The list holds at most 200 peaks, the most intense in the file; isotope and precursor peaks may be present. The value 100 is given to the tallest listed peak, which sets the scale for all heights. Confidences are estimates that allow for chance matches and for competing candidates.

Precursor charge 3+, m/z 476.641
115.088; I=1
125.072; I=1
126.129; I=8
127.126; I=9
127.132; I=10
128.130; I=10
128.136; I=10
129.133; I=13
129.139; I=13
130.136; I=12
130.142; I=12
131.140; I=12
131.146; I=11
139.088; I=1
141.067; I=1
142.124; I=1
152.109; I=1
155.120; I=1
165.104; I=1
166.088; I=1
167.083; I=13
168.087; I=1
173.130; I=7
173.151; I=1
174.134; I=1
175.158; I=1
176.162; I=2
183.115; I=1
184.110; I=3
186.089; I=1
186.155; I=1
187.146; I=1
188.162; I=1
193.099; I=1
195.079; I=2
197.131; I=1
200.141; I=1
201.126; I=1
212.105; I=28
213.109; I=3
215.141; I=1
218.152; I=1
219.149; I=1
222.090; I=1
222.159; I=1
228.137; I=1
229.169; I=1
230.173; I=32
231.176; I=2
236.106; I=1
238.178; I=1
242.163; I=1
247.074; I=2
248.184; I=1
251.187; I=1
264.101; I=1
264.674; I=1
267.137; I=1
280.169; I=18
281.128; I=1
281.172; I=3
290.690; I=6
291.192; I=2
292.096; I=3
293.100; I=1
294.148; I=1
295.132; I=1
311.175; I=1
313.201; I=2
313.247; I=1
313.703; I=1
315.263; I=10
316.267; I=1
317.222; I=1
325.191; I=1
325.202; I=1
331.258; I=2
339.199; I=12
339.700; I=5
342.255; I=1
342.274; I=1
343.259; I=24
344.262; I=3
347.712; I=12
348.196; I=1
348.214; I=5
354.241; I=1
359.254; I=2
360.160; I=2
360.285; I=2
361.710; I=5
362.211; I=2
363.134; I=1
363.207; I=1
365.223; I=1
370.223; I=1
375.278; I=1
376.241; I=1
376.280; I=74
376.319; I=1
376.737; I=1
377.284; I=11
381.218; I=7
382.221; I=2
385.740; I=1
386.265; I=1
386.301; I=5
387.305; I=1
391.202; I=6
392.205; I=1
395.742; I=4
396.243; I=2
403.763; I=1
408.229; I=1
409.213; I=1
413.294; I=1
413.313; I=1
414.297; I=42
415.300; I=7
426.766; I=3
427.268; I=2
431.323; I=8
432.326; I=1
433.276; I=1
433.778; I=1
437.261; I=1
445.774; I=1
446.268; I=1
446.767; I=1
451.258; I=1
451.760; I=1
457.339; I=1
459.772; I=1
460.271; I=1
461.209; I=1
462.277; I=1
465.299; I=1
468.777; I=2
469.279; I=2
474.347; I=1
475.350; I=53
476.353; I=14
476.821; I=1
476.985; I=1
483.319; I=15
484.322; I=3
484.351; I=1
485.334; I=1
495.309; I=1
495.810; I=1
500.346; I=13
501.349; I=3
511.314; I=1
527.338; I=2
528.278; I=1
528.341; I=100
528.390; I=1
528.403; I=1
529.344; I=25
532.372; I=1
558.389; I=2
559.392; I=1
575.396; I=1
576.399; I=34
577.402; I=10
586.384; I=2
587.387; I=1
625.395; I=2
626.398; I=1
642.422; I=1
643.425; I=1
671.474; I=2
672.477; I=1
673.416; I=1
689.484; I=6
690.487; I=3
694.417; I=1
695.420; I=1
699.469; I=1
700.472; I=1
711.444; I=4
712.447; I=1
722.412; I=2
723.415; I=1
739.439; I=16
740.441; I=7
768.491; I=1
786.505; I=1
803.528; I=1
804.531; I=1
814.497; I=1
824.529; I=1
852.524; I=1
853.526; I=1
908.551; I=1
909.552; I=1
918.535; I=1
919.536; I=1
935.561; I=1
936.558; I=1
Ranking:
1. [+229.1629]-LANPNLTVK[+229.1629] [99%]
Molecular formula: C59[13C]8H116N14[15N]2O17 | Monoisotopic mass: 1426.8913 Da | Explained intensity: 68% | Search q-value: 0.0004 | Taxon: Desulfitobacterium hafniense | Order not fixed by the main ion series: none
Peak annotations: b3+ at 528.341 | y1+ at 376.280 | b2+ at 414.297 | y3+ at 576.399 | cleaved tag at 230.173 | int. NP at 212.105 | b3+ iso1 at 529.344 | b1+ at 343.259 | b5+ at 739.439 | tag reporter at 129.133 | a3+ at 500.346 | tag reporter at 129.139 | tag reporter at 130.136 | tag reporter at 130.142 | tag reporter at 131.140 | tag reporter at 131.146 | y1+ iso1 at 377.284 | tag reporter at 127.132 | tag reporter at 128.130 | y3+ iso1 at 577.402 | tag reporter at 128.136 | a1+ at 315.263 | tag reporter at 127.126 | tag reporter at 126.129 | b2+ iso1 at 415.300 | int. TV-CO at 173.130 | b5+ iso1 at 740.441 | y4+ at 689.484 | a2+ at 386.301 | a5+ at 711.444 | int. NP-CO at 184.110 | b1+ iso1 at 344.262 | a3+ iso1 at 501.349 | int. NP iso1 at 213.109 | y4+ iso1 at 690.487 | b4+ at 625.395 | cleaved tag iso1 at 231.176 | b5-NH3+ at 722.412 | y3-H2O+ at 558.389 | y4-H2O+ at 671.474 | y1-NH3+ at 359.254 | int. LT-CO at 187.146 | a5+ iso1 at 712.447 | int. PNL at 325.191 | int. LT at 215.141 | int. TV at 201.126 | a1+ iso1 at 316.267 | y5+ at 803.528 | int. TV-H2O at 183.115 | y2-H2O+ at 457.339 | b4+ iso1 at 626.398 | b7-H2O+ at 935.561 | b5-NH3+ iso1 at 723.415 | a6+ at 824.529 | a2+ iso1 at 387.305 | b3-NH3+ at 511.314 | int. LT-H2O at 197.131 | int. NL-CO at 200.141 | b6+ at 852.524 | b7-H2O+ iso1 at 936.558 | y2++ at 238.178 | y4-H2O+ iso1 at 672.477 | int. TV-CO iso1 at 174.134 | int. AN at 186.089 | y5-NH3+ at 786.505 | y5+ iso1 at 804.531 | int. NL at 228.137 | y3-H2O+ iso1 at 559.392 | b6+ iso1 at 853.526

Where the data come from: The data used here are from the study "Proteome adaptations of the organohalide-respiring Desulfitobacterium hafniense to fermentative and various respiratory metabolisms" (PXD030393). Taxonomy: Desulfitobacterium hafniense DCB-2. The sample: strain: DCB-2; material: cells; extract: OFF-Gel peptide fraction; fraction: 12. Cleavage enzyme: trypsin. Instrument: Orbitrap Fusion Lumos, HCD.